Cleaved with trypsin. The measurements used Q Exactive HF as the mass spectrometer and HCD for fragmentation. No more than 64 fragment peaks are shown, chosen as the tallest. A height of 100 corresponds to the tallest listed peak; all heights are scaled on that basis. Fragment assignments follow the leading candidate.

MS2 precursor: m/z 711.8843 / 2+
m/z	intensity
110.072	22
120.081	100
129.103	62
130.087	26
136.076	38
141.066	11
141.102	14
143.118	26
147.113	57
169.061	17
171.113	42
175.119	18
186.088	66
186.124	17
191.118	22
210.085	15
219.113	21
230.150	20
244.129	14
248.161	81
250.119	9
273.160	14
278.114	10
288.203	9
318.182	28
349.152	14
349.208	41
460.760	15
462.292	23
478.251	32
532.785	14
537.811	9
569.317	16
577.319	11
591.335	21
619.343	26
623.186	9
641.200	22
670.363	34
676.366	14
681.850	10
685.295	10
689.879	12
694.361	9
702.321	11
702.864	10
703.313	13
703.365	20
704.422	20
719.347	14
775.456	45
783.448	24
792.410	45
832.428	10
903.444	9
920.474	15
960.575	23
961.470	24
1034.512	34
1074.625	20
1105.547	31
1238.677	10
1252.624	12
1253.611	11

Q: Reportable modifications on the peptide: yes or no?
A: Yes: carbamidomethylation on K5.

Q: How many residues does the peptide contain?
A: Residues: 12.

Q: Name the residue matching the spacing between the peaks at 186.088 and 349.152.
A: Gap of 163.064 observed, consistent with residue mass 163.063 for tyrosine (Y).

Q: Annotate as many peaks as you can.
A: 147.11 (y1 +K); 248.16 (y2 +T); 349.21 (y3 +T); 462.29 (y4 +L); 591.34 (y5 +E); 704.42 (y6 +L); 775.46 (y7 +A); 960.58 (y8 +K(cam)); 1074.63 (y9 +N); 537.81 (y9^2+); 619.34 (y10^2+ +Y); 676.37 (y11^2+ +N); 186.09 (b2 +AN); 349.15 (b3 +Y); 719.35 (b6 +NK(cam)A); 832.43 (b7 +L); 961.47 (b8 +E); 129.10 (y1-H2O); 130.09 (y1-NH3); 230.15 (y2-H2O); 169.06 (b2-NH3); 702.32 (b6-NH3); 703.37 (precursor-NH3^2+); 250.12 (NY-CO internal); 278.11 (NY internal); 136.08 (Imm-Y)

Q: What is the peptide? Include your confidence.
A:
#1 ANYNK(cam)ALELTTK	0.90

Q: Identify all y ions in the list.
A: y1, y2, y3, y4, y5, y6, y7, y8, y9, y10 and y11.

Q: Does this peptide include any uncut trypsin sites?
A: Zero missed sites.

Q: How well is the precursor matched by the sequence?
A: Theory gives m/z 711.8830; the error is then +1.8 ppm.

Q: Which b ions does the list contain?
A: b2, b3, b6, b7 and b8.